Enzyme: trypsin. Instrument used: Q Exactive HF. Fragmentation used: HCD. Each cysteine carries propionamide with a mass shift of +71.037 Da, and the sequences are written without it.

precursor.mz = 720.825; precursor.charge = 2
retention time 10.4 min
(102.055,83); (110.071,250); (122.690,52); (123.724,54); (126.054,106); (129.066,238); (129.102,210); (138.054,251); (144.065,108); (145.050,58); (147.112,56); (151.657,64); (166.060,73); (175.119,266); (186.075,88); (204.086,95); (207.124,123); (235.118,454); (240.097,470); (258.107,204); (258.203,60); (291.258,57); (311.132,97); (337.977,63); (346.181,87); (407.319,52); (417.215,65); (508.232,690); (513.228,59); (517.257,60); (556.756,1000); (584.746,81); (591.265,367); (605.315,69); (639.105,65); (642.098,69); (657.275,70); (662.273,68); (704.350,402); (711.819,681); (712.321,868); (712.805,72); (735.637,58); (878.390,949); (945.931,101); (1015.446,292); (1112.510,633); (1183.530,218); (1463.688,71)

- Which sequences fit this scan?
  EQAPHCICANGR (almost certain, 99%)

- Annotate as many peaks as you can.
  y9++ 556.76, y7 878.39, prec-NH3++ 712.32, y8++ 508.23, prec-H2O++ 711.82, y9 1112.51, b2-H2O 240.10, int(PH) 235.12, y6 704.35, y5 591.27, y8 1015.45, y1 175.12, H immonium 110.07, y10 1183.53, b2 258.11, int(PH-CO) 207.12, b3-H2O 311.13, y3 346.18, a1 102.06, y4 417.22